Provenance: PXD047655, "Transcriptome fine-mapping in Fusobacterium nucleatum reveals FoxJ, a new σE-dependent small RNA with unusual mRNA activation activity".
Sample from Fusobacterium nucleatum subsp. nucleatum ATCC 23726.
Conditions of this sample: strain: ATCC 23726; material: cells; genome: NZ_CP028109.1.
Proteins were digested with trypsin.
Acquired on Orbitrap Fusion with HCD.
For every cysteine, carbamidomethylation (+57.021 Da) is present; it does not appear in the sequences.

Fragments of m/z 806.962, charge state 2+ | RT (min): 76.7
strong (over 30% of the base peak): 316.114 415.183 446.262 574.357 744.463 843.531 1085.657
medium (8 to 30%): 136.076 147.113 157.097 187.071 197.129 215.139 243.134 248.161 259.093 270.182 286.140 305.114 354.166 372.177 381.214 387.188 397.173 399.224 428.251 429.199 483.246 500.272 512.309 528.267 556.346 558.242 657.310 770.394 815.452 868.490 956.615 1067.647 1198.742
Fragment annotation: 446.26 = y4 | 744.46 = y7 | 843.53 = y8 | 316.11 = internal-GEE | 415.18 = b4 | 574.36 = y5 | 1085.66 = y10 | 956.62 = y9 | 286.14 = b3 | 187.07 = internal-GE | 243.13 = internal-EI | 259.09 = internal-EE | 657.31 = b6 | 428.25 = y4-H2O | 399.22 = internal-EIVG | 157.10 = b2 | 215.14 = internal-EI-CO | 372.18 = internal-EEI | 500.27 = a5 | 248.16 = y2 | 429.20 = internal-GEEI | 1198.74 = y11 | 528.27 = b5 | 147.11 = y1 | 354.17 = internal-EEI-H2O | 397.17 = b4-H2O | 270.18 = internal-IVG | 387.19 = a4 | 556.35 = y5-H2O | 770.39 = b7 | 1067.65 = y10-H2O
Ranked matches:
#1 VGEEIEIVGIKPTTK | near certain, 99%
Molecular formula: C72H125N17O24; Calculated mass: 1611.9083 Da; Matched intensity: 89%; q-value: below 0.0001; Taxon: Fusobacterium nucleatum; Precursor neutral mass: 1611.909 Da; Residues whose order the peaks leave open: V1-G2, G9-I10, P12-T13